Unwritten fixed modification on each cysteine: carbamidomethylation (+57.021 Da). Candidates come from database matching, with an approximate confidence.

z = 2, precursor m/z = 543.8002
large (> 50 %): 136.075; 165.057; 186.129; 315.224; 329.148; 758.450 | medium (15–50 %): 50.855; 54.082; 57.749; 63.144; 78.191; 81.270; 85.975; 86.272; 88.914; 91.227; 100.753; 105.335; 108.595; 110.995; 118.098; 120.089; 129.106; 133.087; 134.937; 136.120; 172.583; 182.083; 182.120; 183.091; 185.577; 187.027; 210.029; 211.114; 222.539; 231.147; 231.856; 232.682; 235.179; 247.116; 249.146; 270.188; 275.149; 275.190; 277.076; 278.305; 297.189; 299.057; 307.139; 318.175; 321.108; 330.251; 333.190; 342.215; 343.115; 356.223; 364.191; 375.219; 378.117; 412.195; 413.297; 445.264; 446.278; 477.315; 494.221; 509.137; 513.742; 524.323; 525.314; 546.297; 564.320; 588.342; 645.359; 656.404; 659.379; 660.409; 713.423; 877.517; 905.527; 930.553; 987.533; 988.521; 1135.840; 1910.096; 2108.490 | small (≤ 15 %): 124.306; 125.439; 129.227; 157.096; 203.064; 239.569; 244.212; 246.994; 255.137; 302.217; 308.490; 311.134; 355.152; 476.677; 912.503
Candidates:
1) VGGKVLGFFY (0.90)
Chemical formula: C55H79N11O12 | Theoretical neutral mass: 1085.5910 Da | Mass error: -4.7 ppm | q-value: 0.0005 | Species: Chlamydomonas reinhardtii | Residues the ladder does not order: G3-K4, V5-F8
Fragment matches: [(182.083, "y1"), (329.148, "y2"), (987.533, "y9"), (157.096, "b2"), (342.215, "b4"), (758.450, "b8"), (905.527, "b9"), (297.189, "b7-H2O 2+"), (136.075, "imm(Y)")]

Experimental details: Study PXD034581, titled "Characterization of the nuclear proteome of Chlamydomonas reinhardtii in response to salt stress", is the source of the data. The sample derives from Chlamydomonas reinhardtii. Sample conditions: strain: CC-503 cw92 mt+; material: cells; extract: nuclear proteins; medium: TAP medium; time: 24 h. The protease here was trypsin. Instrument for these spectra: maXis.